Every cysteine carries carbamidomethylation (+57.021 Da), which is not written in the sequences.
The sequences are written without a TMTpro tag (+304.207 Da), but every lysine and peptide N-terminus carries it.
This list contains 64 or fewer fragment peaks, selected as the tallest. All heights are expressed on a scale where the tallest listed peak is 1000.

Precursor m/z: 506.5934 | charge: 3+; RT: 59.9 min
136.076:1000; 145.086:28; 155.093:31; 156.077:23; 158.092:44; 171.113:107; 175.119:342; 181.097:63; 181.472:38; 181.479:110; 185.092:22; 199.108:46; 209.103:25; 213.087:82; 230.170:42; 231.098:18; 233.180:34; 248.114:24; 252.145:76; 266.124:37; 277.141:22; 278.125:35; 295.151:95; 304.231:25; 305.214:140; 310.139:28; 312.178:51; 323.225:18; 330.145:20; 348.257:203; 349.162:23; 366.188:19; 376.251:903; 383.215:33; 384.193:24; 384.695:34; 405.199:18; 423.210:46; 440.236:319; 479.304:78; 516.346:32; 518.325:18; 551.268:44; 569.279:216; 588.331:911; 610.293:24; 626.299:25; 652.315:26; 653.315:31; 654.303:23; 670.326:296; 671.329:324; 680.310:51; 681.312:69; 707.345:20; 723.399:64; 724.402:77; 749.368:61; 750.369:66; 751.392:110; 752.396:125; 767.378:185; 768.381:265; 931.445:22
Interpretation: APDYPTEGAHR
Posterior probability: 99%
Modified residues: only the fixed ones | Formula: C60[13C]7H101N17[15N]2O21 | Error: -0.7 ppm | Matched intensity: 75% | Cleavages seen: 10 of 10 | Neutral mass: 1516.758 Da | Order taken from the database: none
Peak identities: 136.076 immonium Y, 158.092 y1-NH3, 171.113 int(PT-CO), 175.119 y1, 181.097 int(PT-H2O), 185.092 int(PD-CO), 199.108 int(PT), 209.103 int(AH), 213.087 int(PD), 231.098 int(TE), 266.124 int(GAH), 295.151 y2-NH3, 305.214 tag ion, 312.178 y2, 348.257 a1, 349.162 y9+++, 366.188 y3-NH3, 376.251 b1, 383.215 y3, 384.193 y7++, 423.210 y4-NH3, 440.236 y4, 551.268 y5-H2O, 569.279 y5, 588.331 b3, 652.315 y6-H2O, 670.326 y6, 723.399 a4, 749.368 y7-H2O, 751.392 b4, 767.378 y7

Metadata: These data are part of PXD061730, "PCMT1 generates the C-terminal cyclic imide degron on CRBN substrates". Organisms in this study: Homo sapiens and Mus musculus. Experimental condition: run type: fraction series; material: hippocampus; tmt channels: wild type and Crbn knockout mice (4 each); fraction: 10. Protease: trypsin. Spectra were acquired by HCD fragmentation; the instrument was Orbitrap Eclipse.